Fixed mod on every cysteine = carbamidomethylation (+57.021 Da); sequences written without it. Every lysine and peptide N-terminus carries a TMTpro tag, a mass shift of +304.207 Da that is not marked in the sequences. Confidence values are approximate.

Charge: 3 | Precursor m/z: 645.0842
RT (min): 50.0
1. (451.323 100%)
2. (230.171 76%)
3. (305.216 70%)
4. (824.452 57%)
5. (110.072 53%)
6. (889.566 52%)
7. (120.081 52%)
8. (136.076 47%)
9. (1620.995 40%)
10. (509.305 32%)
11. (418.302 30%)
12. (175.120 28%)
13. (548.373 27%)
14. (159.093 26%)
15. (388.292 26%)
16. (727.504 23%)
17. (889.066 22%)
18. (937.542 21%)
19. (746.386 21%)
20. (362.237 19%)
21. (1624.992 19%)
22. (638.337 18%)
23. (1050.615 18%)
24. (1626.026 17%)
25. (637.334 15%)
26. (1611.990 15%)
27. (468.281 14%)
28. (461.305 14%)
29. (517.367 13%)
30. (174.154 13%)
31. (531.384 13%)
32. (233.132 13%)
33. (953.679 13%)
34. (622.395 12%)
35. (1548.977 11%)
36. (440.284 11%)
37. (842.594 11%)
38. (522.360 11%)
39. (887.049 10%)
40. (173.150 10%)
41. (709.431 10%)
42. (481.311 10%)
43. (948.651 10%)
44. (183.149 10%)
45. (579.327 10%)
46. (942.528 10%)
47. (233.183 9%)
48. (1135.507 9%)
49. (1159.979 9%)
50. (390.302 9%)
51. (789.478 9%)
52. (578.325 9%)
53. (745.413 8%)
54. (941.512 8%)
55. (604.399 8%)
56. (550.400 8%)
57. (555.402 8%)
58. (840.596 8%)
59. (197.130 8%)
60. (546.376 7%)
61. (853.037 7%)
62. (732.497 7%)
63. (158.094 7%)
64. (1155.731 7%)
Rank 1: GFLSDLLKK
Chance of being right: 0.99
Modifications: only the fixed ones | Monoisotopic mass: 1932.2230 Da | Precursor mass error: +4.0 ppm | Intensity explained: 32% | Bond coverage: 8 of 8 | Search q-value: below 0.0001 | Taxon: Mus musculus
Annotation:
120.08  immonium F
305.22  intact tag
362.24  b1
451.32  y1
481.31  a2
509.31  b2
555.40  y4++
604.40  y5-NH3++
622.40  b3
709.43  b4
824.45  b5
937.54  b6
1050.62  b7

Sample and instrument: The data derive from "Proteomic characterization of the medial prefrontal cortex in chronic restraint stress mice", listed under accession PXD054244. The sample is from Mus musculus. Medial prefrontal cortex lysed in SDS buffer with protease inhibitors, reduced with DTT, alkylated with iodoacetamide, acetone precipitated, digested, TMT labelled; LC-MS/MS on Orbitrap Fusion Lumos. Protein cleavage by trypsin. Analysis was carried out on Orbitrap Fusion Lumos.